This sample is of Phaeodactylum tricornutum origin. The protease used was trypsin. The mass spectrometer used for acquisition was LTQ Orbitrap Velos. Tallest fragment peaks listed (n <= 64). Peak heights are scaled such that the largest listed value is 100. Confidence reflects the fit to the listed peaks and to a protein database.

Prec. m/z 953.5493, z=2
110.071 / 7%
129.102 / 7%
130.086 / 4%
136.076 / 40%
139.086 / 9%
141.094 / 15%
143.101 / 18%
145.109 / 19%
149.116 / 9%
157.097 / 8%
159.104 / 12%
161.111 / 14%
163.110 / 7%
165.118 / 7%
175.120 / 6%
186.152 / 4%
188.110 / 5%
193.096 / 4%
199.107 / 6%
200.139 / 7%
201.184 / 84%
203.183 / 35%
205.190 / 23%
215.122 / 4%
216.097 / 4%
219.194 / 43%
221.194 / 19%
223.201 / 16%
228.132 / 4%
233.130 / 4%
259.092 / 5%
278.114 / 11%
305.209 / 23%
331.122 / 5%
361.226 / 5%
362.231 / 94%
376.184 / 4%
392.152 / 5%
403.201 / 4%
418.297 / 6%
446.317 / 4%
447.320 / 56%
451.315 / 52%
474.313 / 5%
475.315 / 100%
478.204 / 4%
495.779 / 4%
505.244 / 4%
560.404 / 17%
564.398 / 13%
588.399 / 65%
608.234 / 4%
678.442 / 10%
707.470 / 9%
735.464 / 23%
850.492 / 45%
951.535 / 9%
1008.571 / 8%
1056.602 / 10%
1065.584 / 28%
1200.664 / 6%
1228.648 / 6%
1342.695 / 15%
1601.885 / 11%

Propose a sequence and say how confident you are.
[iTRAQ8plex]-GLLFDTGGYNIK[iTRAQ8plex]
P(correct): 99%

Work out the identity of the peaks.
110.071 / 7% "?"
129.102 / 7% "?"
130.086 / 4% "?"
136.076 / 40% "Imm-Y"
139.086 / 9% "?"
141.094 / 15% "?"
143.101 / 18% "?"
145.109 / 19% "?"
149.116 / 9% "?"
157.097 / 8% "?"
159.104 / 12% "?"
161.111 / 14% "?"
163.110 / 7% "?"
165.118 / 7% "?"
175.120 / 6% "?"
186.152 / 4% "?"
188.110 / 5% "?"
193.096 / 4% "?"
199.107 / 6% "?"
200.139 / 7% "internal NI-CO"
201.184 / 84% "?"
203.183 / 35% "?"
205.190 / 23% "?"
215.122 / 4% "?"
216.097 / 4% "internal TGG"
219.194 / 43% "?"
221.194 / 19% "?"
223.201 / 16% "?"
228.132 / 4% "internal NI"
233.130 / 4% "?"
259.092 / 5% "?"
278.114 / 11% "internal YN"
305.209 / 23% "whole tag"
331.122 / 5% "internal DTGG"
361.226 / 5% "?"
362.231 / 94% "b1"
376.184 / 4% "internal LFD"
392.152 / 5% "internal GGYN"
403.201 / 4% "?"
418.297 / 6% "?"
446.317 / 4% "?"
447.320 / 56% "a2"
451.315 / 52% "y1"
474.313 / 5% "?"
475.315 / 100% "b2"
478.204 / 4% "?"
495.779 / 4% "?"
505.244 / 4% "?"
560.404 / 17% "a3"
564.398 / 13% "y2"
588.399 / 65% "b3"
608.234 / 4% "?"
678.442 / 10% "y3"
707.470 / 9% "a4"
735.464 / 23% "b4"
850.492 / 45% "b5"
951.535 / 9% "b6"
1008.571 / 8% "b7"
1056.602 / 10% "y7"
1065.584 / 28% "b8"
1200.664 / 6% "?"
1228.648 / 6% "b9"
1342.695 / 15% "b10"
1601.885 / 11% "?"